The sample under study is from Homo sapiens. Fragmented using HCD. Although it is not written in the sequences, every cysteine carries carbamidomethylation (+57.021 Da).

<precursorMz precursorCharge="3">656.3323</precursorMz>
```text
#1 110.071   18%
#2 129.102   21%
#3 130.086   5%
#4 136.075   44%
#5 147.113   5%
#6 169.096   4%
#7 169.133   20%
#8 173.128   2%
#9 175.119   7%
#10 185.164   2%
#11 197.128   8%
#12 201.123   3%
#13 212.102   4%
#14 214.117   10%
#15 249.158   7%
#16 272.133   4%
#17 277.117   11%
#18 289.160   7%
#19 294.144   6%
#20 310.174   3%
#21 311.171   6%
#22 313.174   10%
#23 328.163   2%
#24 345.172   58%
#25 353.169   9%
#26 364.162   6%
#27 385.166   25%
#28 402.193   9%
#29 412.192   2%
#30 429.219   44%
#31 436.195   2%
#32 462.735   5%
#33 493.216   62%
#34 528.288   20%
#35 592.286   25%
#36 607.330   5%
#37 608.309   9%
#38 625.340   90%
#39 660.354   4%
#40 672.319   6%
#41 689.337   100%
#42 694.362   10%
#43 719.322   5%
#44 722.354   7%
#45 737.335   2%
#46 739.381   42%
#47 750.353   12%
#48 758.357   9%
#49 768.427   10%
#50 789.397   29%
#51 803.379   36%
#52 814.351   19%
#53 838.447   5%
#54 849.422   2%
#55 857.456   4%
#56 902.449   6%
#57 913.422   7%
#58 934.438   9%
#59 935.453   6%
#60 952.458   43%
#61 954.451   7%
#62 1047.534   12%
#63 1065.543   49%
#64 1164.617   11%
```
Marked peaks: 175.119: y(1) +R; 289.160: y(2) +N; 436.195: y(3) +M(+15.99); 493.216: y(4) +G; 592.286: y(5) +V; 689.337: y(6) +P; 345.172: y(6) 2+; 803.379: y(7) +N; 402.193: y(7) 2+; 902.449: y(8) +V; 660.354: b(6); 789.397: b(7) +E; 952.458: b(8) +Y; 1065.543: b(9) +L; 1164.617: b(10) +V; 272.133: y(2)-NH3; 429.219: y(4)-CH4SO; 528.288: y(5)-CH4SO; 625.340: y(6)-CH4SO; 313.174: y(6)-CH4SO 2+; 739.381: y(7)-CH4SO; 838.447: y(8)-CH4SO; 1047.534: b(9)-H2O; 169.133: internal PV-CO; 173.128: internal TV-CO; 197.128: internal PV; 201.123: internal TV; 212.102: internal NP; 214.117: internal VN; 311.171: internal VNP; 136.075: immonium Y
First choice: KTVTTEEYLVNPVGM(+15.99)NR
Estimated confidence: almost certain
Not ruled out: none close
Mods: oxidation on M15
Elemental formula: C84H139N23O29S
Calculated monoisotopic mass: 1965.9830 Da
Precursor mass error: -4.0 ppm
Backbone bonds with an ion: 11 of 16
Species: Homo sapiens
Neutral mass: 1965.975 Da